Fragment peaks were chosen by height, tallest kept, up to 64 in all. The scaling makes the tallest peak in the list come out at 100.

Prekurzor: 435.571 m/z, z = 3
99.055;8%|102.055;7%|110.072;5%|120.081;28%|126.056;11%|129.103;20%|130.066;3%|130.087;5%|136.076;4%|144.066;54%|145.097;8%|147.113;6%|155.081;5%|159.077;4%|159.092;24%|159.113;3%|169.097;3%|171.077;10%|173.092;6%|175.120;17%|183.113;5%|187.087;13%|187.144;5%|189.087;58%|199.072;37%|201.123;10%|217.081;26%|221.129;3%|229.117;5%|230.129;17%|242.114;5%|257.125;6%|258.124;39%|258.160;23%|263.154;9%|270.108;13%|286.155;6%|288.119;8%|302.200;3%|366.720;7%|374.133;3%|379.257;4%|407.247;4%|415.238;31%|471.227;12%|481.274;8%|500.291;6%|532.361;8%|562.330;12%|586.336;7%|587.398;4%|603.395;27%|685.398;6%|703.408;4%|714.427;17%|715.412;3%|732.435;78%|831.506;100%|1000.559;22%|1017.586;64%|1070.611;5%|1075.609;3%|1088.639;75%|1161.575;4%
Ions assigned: immonium E 102.055 | y1-H2O 129.103 | y1-NH3 130.087 | internal TA-CO 145.097 | y1 147.113 | internal TA-H2O 155.081 | immonium W 159.092 | internal TA 173.092 | a2 189.087 | b2-H2O 199.072 | internal VE-CO 201.123 | b2 217.081 | internal VE 229.117 | internal AW-CO 230.129 | internal AW 258.124 | internal WV-CO 258.160 | b3-H2O 270.108 | internal WV 286.155 | b3 288.119 | y5²⁺ 302.200 | y6²⁺ 366.720 | y7-H2O²⁺ 407.247 | y8-H2O²⁺ 500.291 | y4 532.361 | y10-H2O²⁺ 586.336 | y5 603.395 | y6-H2O 714.427 | y6-NH3 715.412 | y6 732.435 | y7 831.506 | y8-NH3 1000.559 | y8 1017.586 | y9-H2O 1070.611 | y9 1088.639
Proposed sequence: DTAWVEATRKK
Estimated probability: 99%
Modified residues: none; Molecular formula: C57H93N17O18; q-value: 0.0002; From protein: COP9 signalosome complex subunit 1 (GPS1, Q13098); Taxon: Homo sapiens; Neutral mass: 1303.691 Da; Order not shown by the fragments: D1-T2, T8-K10

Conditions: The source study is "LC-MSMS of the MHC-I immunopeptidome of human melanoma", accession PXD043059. The sample originates from Homo sapiens. The sample: extract: MHC class I immunoprecipitated peptides. Enzyme field: none; sample not digested. Instrument for these spectra: orbitrap.